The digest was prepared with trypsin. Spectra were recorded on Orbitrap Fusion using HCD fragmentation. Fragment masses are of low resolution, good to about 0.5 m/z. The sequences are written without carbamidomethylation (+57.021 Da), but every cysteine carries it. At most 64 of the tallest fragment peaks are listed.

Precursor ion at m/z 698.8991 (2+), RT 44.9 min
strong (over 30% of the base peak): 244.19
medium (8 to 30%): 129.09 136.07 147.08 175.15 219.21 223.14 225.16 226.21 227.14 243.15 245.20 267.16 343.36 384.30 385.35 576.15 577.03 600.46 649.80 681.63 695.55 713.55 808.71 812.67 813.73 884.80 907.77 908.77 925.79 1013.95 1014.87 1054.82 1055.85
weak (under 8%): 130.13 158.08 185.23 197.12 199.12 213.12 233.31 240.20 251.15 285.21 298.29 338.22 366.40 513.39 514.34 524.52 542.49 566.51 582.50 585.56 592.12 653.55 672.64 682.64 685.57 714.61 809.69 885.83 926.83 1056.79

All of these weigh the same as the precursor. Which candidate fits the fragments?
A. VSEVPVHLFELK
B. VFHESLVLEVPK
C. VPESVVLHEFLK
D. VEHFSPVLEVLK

B, which is VFHESLVLEVPK. Per candidate, the matched b and y ions number 3 for A, 16 for B, 5 for C and 6 for D.

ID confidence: very high
Interpreted peaks: 147.08 (y1), 244.19 (y2), 343.36 (y3), 585.56 (y5), 884.80 (y8), 1013.95 (y9), 576.15 (y10 2+), 649.80 (y11 2+), 384.30 (b3), 513.39 (b4), 600.46 (b5), 713.55 (b6), 812.67 (b7), 925.79 (b8), 1054.82 (b9), 226.21 (y2-H2O), 366.40 (b3-H2O), 582.50 (b5-H2O), 695.55 (b6-H2O), 907.77 (b8-H2O), 219.21 (a2), 685.57 (a6), 385.35 (b3 iso1), 714.61 (b6 iso1), 885.83 (y8 iso1), 926.83 (b8 iso1), 1014.87 (y9 iso1)